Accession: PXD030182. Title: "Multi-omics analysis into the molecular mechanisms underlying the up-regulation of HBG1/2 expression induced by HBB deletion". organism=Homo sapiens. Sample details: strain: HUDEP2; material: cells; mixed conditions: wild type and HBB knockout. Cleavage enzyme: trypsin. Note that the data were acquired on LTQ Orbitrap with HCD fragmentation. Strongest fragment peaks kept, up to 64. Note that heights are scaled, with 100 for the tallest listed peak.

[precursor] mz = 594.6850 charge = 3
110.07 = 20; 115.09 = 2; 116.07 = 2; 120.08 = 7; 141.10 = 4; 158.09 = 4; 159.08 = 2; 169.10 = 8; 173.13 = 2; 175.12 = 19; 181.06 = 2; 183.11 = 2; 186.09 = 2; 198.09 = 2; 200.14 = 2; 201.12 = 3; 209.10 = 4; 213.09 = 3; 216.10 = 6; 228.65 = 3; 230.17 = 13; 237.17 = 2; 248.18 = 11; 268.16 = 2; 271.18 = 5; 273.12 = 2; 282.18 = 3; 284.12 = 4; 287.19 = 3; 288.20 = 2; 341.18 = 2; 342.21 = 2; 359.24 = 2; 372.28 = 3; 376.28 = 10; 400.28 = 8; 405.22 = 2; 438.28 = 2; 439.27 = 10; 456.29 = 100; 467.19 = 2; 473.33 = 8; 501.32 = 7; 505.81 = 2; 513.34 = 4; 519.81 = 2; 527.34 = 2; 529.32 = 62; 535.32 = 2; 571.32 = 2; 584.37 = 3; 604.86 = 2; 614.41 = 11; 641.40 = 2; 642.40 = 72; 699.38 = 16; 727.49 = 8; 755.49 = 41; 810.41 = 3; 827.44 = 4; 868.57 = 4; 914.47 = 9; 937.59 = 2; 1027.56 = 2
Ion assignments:
y(1) +R 175.12
y(2) +L 288.20
y(3) +A 359.24
y(4) +P 456.29
y(4)^2 228.65
y(5) +D 571.32
y(7) +GA 699.38
y(8) +Q 827.44
y(9) +S 914.47
y(10) +L 1027.56
b(1) +(+229.16)-G 287.19
b(2) +L 400.28
b(3) +E 529.32
b(4) +L 642.40
b(5) +L 755.49
b(6) +L 868.57
y(1)-NH3 158.09
y(2)-NH3 271.18
y(3)-NH3 342.21
y(4)-H2O 438.28
y(4)-NH3 439.27
y(8)-NH3 810.41
y(8)-H2O^2 405.22
b(7)-H2O 937.59
a(2) 372.28
a(3) 501.32
a(4) 614.41
a(5) 727.49
internal PA-CO 141.10
internal PA 169.10
internal LS-CO 173.13
internal LS-H2O 183.11
internal QG 186.09
internal SQ-H2O 198.09
internal LS 201.12
internal DP 213.09
internal SQ 216.10
internal SQG 273.12
internal PAL 282.18
internal ADP 284.12
intact tag 230.17
Likeliest peptide: (+229.16)-GLELLLSQGADPALR
Match confidence: 99%
PTMs: a TMT 6/10/11-plex tag on the N-terminus; Formula: C76[13C]4H137N20[15N]O24; Calculated monoisotopic mass: 1781.0250 Da; Precursor error: +4.6 ppm; Explained intensity: 83%; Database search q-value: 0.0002; Protein: Ankyrin repeat and LEM domain-containing protein 1 (ANKLE1, Q8NAG6); Organism: Homo sapiens; Residues the ladder does not order: G9-A10